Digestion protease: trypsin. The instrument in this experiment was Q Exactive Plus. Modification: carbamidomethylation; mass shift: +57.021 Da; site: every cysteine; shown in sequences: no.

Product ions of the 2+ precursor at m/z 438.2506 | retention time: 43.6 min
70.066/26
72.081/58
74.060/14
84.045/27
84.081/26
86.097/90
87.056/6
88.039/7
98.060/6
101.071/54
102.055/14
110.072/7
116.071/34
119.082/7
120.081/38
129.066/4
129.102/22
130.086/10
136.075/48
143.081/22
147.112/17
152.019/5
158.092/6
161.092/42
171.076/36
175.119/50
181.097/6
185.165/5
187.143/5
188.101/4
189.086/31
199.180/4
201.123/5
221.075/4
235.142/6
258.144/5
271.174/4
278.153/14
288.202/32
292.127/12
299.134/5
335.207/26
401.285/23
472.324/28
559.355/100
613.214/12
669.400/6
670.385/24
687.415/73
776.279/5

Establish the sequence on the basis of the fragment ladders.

Neutral precursor mass: 874.487 Da, from m/z 438.2506 at charge 2+.

The y series is read from the C-terminus and starts from water plus a proton (19.018):
y1 175.119: +156.101 = R
y2 288.202: +113.083 = L/I
y3 401.285: +113.083 = L/I
y4 472.324: +71.039 = A
y5 559.355: +87.031 = S
y6 687.415: +128.060 = Q
Step from the final y ion to the whole peptide (MH+): 188.08 = tentatively G + M, or S + T, order unknown

Sequence with mass gaps: <188.08>QSALLR. I and L are not distinguished.

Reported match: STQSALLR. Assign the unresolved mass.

Gap 188.08 -> ST (188.080)
Total: 874.487 Da calculated, 874.487 Da from the precursor.

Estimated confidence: confident
Fragment annotation: 175.119 = y1 +R, 288.202 = y2 +L, 401.285 = y3 +L, 472.324 = y4 +A, 559.355 = y5 +S, 687.415 = y6 +Q, 189.086 = b2 +ST, 158.092 = y1-NH3, 271.174 = y2-NH3, 669.400 = y6-H2O, 670.385 = y6-NH3, 335.207 = y6-H2O++, 171.076 = b2-H2O, 299.134 = b3-H2O, 161.092 = a2, 74.060 = imm(T), 84.045 = imm(Q-NH3), 86.097 = imm(L/I), 101.071 = imm(Q)